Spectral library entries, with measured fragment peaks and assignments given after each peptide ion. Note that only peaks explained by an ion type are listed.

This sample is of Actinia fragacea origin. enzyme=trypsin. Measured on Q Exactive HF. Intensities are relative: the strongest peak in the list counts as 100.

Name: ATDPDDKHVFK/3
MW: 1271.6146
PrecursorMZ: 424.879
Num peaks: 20
110.071 48 H immonium
120.081 31 F immonium
129.102 100 y1-H2O
130.086 32 y1-NH3
145.097 45 a2
147.112 55 y1
155.081 21 b2-H2O
173.091 27 b2
185.091 23 internal DP-CO
213.086 13 internal DP
217.081 11 internal TD
294.180 24 y2
328.112 11 internal DPD
493.256 89 y8^2
530.305 12 y4
550.769 10 y9^2
692.332 18 internal PDDKHV
773.424 11 y6
888.454 17 y7
985.501 10 y8
Match confidence: 99%

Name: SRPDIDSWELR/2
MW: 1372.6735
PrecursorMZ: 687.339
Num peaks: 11
175.118 62 y1
227.113 73 b2-NH3
244.140 36 b2
288.202 100 y2
456.218 55 b4
565.772 25 y9^2
684.327 51 b6
690.353 68 y5
918.463 49 y7
1086.479 50 b9
1130.543 88 y9
Match confidence: 90%